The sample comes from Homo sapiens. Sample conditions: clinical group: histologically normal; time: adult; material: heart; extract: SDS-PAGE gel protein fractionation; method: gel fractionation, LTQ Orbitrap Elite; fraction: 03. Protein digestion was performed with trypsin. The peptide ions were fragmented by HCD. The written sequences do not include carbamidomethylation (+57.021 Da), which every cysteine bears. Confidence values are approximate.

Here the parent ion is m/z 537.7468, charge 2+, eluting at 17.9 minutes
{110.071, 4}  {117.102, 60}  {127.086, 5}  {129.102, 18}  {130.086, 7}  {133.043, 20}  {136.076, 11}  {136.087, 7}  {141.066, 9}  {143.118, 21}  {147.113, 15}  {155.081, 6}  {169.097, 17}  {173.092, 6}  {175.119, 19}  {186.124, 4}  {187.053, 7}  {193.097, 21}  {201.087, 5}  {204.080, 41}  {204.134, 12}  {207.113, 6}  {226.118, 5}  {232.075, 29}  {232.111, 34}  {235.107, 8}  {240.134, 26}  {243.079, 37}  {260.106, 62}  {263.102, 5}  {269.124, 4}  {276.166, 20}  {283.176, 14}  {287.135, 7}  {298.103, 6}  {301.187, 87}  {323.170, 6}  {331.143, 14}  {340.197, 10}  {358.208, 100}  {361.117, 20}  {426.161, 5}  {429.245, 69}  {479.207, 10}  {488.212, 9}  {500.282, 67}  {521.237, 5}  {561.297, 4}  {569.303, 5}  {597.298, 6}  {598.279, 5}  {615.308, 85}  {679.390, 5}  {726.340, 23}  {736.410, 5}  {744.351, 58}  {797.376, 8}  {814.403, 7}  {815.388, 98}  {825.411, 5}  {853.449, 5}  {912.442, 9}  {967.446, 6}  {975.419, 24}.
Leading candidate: VCAEN[+0.9840]AAGPGK
P(correct): 0.99
Lower-ranked matches: none in contention
Mods: deamidation on N5
Formula: C43H71N13O17S
Calculated mass: 1073.4812 Da
Precursor mass error: -2.0 ppm
Intensity explained: 73%
Source protein: Titin (TTN, Q8WZ42)
Protein positions: 15903-15913
Organism: Homo sapiens
Precursor neutral mass: 1073.479 Da
Identified fragments:
  127.086 internal GP-CO
  129.102 y(1)-H2O
  130.086 y(1)-NH3
  133.043 Imm-C(cam)
  147.113 y(1)
  155.081 internal GP
  173.092 internal AE-CO
  186.124 y(2)-H2O
  201.087 internal AE
  204.080 internal CA-CO
  204.134 y(2)
  226.118 internal AGP
  232.075 internal CA
  232.111 a(2)
  260.106 b(2)
  283.176 y(3)-H2O
  301.187 y(3)
  331.143 b(3)
  340.197 y(4)-H2O
  358.208 y(4)
  361.117 internal CAE
  429.245 y(5)
  479.207 y(10)-H2O++
  488.212 y(10)++
  500.282 y(6)
  598.279 y(7)-NH3
  615.308 y(7)
  726.340 y(8)-H2O
  744.351 y(8)
  797.376 y(9)-H2O
  815.388 y(9)
  975.419 y(10)